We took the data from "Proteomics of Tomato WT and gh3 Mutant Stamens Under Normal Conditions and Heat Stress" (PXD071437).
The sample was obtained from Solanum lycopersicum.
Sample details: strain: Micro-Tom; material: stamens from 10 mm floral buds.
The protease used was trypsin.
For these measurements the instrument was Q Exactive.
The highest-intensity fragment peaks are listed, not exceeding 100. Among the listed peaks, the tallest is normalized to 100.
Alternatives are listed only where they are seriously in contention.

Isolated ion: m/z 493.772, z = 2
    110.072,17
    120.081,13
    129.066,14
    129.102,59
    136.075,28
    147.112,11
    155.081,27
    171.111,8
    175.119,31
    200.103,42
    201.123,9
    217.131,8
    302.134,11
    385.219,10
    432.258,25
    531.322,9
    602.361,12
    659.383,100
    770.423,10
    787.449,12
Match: GAAQGAVSVAR
Confidence: firm, 99%
Mods: none | Calculated mass: 985.5305 Da | Cleavages seen: 7 of 10 | Organism: Solanum lycopersicum
Peak labels: 175.119: y1 | 432.258: y4 | 531.322: y5 | 602.361: y6 | 659.383: y7 | 787.449: y8 | 129.066: b2 | 200.103: b3 | 770.423: y8-NH3 | 385.219: y8-H2O++ | 171.111: internal AV